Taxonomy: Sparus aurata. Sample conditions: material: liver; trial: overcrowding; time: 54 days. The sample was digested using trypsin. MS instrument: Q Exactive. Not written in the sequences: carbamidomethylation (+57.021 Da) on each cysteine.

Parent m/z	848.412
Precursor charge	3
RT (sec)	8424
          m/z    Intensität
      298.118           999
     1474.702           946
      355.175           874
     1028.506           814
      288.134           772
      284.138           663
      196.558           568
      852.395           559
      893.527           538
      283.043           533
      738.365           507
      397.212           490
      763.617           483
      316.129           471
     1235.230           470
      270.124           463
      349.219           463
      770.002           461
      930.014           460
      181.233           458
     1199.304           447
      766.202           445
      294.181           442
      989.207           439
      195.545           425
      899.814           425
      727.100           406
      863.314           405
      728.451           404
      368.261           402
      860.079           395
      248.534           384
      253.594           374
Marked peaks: y2+ 294.181 | y12+ 1474.702 | y17++ 1028.506 | b2+ 316.129 | b2-H2O+ 298.118 | a2+ 288.134 | internal PWA 355.175
Suggested sequence: EWATPWAINPQHFLDQNSNFK 90%
Mods: none
Elemental formula: C118H163N31O33
Calculated mass: 2542.2030 Da
Backbone bonds with an ion: 4 of 20
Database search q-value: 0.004
Organism: Sparus aurata
Measured neutral mass: 2542.214 Da